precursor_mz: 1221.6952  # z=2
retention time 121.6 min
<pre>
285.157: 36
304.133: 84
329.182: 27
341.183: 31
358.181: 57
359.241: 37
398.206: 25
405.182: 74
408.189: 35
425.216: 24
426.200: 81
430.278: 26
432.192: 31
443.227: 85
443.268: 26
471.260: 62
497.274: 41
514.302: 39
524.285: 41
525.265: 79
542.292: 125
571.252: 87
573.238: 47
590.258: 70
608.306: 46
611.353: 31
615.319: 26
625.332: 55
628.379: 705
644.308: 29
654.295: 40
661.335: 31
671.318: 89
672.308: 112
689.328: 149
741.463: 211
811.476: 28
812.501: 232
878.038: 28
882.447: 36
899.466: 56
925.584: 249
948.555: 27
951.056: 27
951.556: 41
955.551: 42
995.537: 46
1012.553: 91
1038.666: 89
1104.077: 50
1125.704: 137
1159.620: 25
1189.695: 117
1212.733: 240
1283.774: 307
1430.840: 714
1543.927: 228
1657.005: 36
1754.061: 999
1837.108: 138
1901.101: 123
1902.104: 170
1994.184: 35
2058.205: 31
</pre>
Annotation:
mz,ion
285.157,b3+
304.133,int GVM[+15.9949]
329.182,int ATGV
358.181,int M[+15.9949]PL
359.241,y3+
405.182,int TGVM[+15.9949]
425.216,b5-H2O+
426.200,b5-NH3+
430.278,y4+
443.227,b5+
514.302,y5-NH3+
524.285,b6-H2O+
525.265,b6-NH3+
542.292,b6+
611.353,y6-NH3+
625.332,b7-CH4SO+
628.379,y6+
661.335,a7+
671.318,b7-H2O+
672.308,b7-NH3+
689.328,b7+
741.463,y7+
812.501,y8+
882.447,b9-NH3+
899.466,b9+
925.584,y9+
948.555,b10-CH4SO+
951.056,y18++
951.556,y18++ isotope
1012.553,b10+
1038.666,y10+
1125.704,y11+
1159.620,b11+
1189.695,parent-CH4SO++
1212.733,y12+
1283.774,y13+
1430.840,y14+
1543.927,y15+
1657.005,y16+
1754.061,y17+
1837.108,y18-CH4SO+
1901.101,y18+
1902.104,y18+ isotope
Shortlist: {"VNATGVM[+15.9949]PLIFASSILALPTALAR": "98%"}
Monoisotopic mass: 2441.3716 Da
Intensity explained: 88%
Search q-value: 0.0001
Species: Chlamydomonas reinhardtii
Neutral mass: 2441.376 Da
Order not fixed by the main ion series: V1-A3, T4-G5, P19-T20, L22-R24

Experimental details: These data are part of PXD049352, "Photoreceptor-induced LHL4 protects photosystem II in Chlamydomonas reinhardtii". The biological material was derived from Chlamydomonas reinhardtii. Digested with trypsin. MS instrument: Orbitrap Exploris 480.